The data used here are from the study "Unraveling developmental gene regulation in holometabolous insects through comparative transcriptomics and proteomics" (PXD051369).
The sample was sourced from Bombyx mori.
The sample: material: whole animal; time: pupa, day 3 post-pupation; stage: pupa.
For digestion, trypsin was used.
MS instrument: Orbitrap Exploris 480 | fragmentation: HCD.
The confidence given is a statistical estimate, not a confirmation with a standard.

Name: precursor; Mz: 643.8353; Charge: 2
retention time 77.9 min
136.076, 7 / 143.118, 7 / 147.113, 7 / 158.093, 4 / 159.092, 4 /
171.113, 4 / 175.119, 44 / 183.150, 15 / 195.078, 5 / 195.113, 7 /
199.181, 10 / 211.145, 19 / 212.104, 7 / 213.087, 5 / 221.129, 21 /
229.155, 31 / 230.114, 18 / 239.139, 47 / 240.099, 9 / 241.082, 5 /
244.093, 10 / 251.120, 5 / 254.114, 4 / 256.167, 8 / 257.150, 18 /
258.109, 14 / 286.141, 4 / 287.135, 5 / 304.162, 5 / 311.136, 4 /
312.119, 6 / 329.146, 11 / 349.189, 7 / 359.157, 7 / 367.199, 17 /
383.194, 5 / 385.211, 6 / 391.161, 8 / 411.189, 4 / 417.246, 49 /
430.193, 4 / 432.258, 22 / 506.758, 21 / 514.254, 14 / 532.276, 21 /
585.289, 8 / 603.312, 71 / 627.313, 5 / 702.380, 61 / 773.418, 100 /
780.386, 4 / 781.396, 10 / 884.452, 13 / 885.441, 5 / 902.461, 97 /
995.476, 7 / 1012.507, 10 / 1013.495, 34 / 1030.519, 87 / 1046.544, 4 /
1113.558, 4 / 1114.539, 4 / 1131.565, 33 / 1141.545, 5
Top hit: (ac)-LTQEAVADLER
ID confidence: 0.85
Could also be: none of these [0.15]
PTMs: acetylation on the N-terminus | Matched intensity: 80% | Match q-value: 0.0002
Assignments: 143.118 is int. AV-CO; 158.093 is y1-NH3; 171.113 is int. AV; 175.119 is y1; 212.104 is int. TQ-H2O; 229.155 is a2; 230.114 is int. TQ; 239.139 is b2-H2O; 240.099 is int. QE-H2O; 257.150 is b2; 258.109 is int. QE; 286.141 is int. VAD; 287.135 is y2-NH3; 304.162 is y2; 311.136 is int. QEA-H2O; 329.146 is int. QEA; 359.157 is int. TQE; 367.199 is b3-H2O; 385.211 is b3; 417.246 is y3; 430.193 is int. TQEA; 506.758 is y9-H2O^2+; 514.254 is b4; 532.276 is y4; 585.289 is b5; 603.312 is y5; 702.380 is y6; 773.418 is y7; 884.452 is y8-H2O; 885.441 is y8-NH3; 902.461 is y8; 1012.507 is y9-H2O; 1013.495 is y9-NH3; 1030.519 is y9; 1113.558 is y10-H2O; 1114.539 is y10-NH3; 1131.565 is y10